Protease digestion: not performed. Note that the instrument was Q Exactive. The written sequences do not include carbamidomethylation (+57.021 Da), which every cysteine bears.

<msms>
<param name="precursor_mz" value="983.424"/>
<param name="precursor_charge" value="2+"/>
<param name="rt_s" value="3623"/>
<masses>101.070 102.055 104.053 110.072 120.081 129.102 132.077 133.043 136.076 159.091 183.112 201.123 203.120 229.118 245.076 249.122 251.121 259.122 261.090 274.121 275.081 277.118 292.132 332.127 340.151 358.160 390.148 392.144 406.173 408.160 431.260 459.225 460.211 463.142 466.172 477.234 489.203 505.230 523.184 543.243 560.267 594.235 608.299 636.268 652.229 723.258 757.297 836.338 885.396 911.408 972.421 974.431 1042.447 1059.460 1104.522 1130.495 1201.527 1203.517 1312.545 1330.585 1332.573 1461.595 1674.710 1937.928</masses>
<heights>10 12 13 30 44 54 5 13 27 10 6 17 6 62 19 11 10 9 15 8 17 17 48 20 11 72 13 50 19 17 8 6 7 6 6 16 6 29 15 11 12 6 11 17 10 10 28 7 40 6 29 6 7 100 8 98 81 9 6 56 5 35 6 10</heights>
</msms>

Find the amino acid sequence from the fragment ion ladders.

The precursor has m/z 983.424 and charge 2+, which gives a neutral mass of 1964.833 Da.

y ladder, starting at 19.018 for water plus a proton, read from the C-terminus:
y2 292.132: +273.114 = possibly C(+57.02) + L/I, or S + W
y3 406.173: +114.041 = N
y5 594.235: +188.062 = possibly G + M, or S + T
y6 757.297: +163.062 = Y
y7 885.396: +128.099 = K
y8 972.421: +87.025 = S
y9 1059.460: +87.039 = S
y10 1130.495: +71.035 = A
y11 1201.527: +71.032 = A
y12 1330.585: +129.058 = E
Mass difference, last y ion to MH+: 635.26 = a gap that this step does not resolve

The b series goes from the N-terminus, and its starting value is a proton (1.007):
b2 229.118: +228.111 = possibly D + L/I, or E + V, or M + P
b3 358.160: +129.042 = E
b4 505.230: +147.070 = F
b5 636.268: +131.038 = M
b7 836.338: +200.070 = possibly A + E
b ion 1674.710: +838.372 = a gap that this step does not resolve
MH+ less water exceeds the last b ion by 273.12, corresponding to possibly C(+57.02) + L/I, or S + W

That gives (228.111 Da)EFMEAASSKY(188.062 Da)N(273.114 Da); these steps do not settle the rest.

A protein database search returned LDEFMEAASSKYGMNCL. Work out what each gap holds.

228.111 Da is LD, whose residues add up to 228.111.
188.062 Da is GM, whose residues add up to 188.062.
273.114 Da is C(cam)L, whose residues add up to 273.115.
Whole peptide: calculated 1964.832 Da, measured 1964.833.

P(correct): 99%
Interpreted peaks:
mz,ion
292.132,y2 +CL
406.173,y3 +N
594.235,y5 +GM
757.297,y6 +Y
885.396,y7 +K
972.421,y8 +S
1059.460,y9 +S
1130.495,y10 +A
1201.527,y11 +A
1330.585,y12 +E
1461.595,y13 +M
229.118,b2 +LD
358.160,b3 +E
505.230,b4 +F
636.268,b5 +M
836.338,b7 +EA
1674.710,b15
274.121,y2-H2O
1042.447,y9-NH3
1312.545,y12-H2O
340.151,b3-H2O
201.123,a2
477.234,a4
974.431,prec-H2O^2
245.076,internal-DE
249.122,internal-EF-CO
261.090,internal-ME
275.081,internal-NC
277.118,internal-EF
332.127,internal-MEA
390.148,internal-EFM-H2O
392.144,internal-DEF
408.160,internal-EFM
463.142,internal-GMNC
466.172,internal-YGMN
523.184,internal-DEFM
102.055,E immonium
104.053,M immonium
120.081,F immonium
133.043,C(cam) immonium
136.076,Y immonium